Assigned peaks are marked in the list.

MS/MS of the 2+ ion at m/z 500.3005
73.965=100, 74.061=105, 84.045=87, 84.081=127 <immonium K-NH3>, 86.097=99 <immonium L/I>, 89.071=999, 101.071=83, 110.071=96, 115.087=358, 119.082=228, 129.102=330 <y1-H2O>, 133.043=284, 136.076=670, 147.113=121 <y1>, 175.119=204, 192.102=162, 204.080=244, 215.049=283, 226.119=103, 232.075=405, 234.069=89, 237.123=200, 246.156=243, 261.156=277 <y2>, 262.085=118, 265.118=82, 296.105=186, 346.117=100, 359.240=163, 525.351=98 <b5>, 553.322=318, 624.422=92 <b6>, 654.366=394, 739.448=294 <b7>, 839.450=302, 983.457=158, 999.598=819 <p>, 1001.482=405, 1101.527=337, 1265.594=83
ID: RVGVLVDNK
Conf.: 80%
Next best: anything else (prob. 20%)

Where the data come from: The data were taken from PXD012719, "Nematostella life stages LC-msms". The sample was prepared from Nematostella vectensis. Proteolytic enzyme: trypsin. What were the spectra measured on? Q Exactive. Charge deconvolution was applied to those fragments whose charge was readable.